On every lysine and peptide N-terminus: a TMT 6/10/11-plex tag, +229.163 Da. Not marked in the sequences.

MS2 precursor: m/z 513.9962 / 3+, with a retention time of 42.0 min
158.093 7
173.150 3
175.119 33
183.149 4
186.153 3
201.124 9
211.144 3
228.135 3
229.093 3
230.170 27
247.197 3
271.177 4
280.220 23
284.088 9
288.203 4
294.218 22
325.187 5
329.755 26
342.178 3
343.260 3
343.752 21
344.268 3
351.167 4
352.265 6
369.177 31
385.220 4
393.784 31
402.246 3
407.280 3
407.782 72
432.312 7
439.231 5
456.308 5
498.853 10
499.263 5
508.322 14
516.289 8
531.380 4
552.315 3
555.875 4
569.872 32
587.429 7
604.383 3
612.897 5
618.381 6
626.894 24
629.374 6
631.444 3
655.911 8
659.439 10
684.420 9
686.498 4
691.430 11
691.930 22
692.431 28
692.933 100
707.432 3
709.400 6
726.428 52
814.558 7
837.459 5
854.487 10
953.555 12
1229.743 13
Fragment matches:
175.119 → y1 +R
288.203 → y2 +L
402.246 → y3 +N
516.289 → y4 +N
629.374 → y5 +L
726.428 → y6 +P
854.487 → y7 +Q
953.555 → y8 +V
587.429 → b1 +K
294.218 → b1++
686.498 → b2 +V
343.752 → b2++
814.558 → b3 +Q
407.782 → b3++
456.308 → b4++ +P
569.872 → b6++ +LN
626.894 → b7++ +N
158.093 → y1-NH3
271.177 → y2-NH3
385.220 → y3-NH3
499.263 → y4-NH3
709.400 → y6-NH3
837.459 → y7-NH3
618.381 → b7-NH3++
508.322 → p-NH3+++
183.149 → int(PL-CO)
211.144 → int(PL)
228.135 → int(VQ)
229.093 → int(NN)
325.187 → int(VQP)
342.178 → int(LNN)
439.231 → int(PLNN)
552.315 → int(PLNNL)
230.170 → cleaved tag
Peptide: KVQPLNNLR (99%)
Theoretical neutral mass: 1538.9662 Da | Precursor error: +0.3 ppm | Share of listed intensity explained: 52% | Neutral mass: 1538.967 Da | Residues whose order the peaks leave open: none

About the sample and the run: Sample: Drosophila melanogaster. Sample details: run type: fraction series; strain: w1118; material: thorax (skeletal muscle), male; mixed conditions: age 1 week and 8 weeks; fraction: 9. The proteins had been digested by trypsin. Spectra from Orbitrap Fusion, fragmentation method HCD.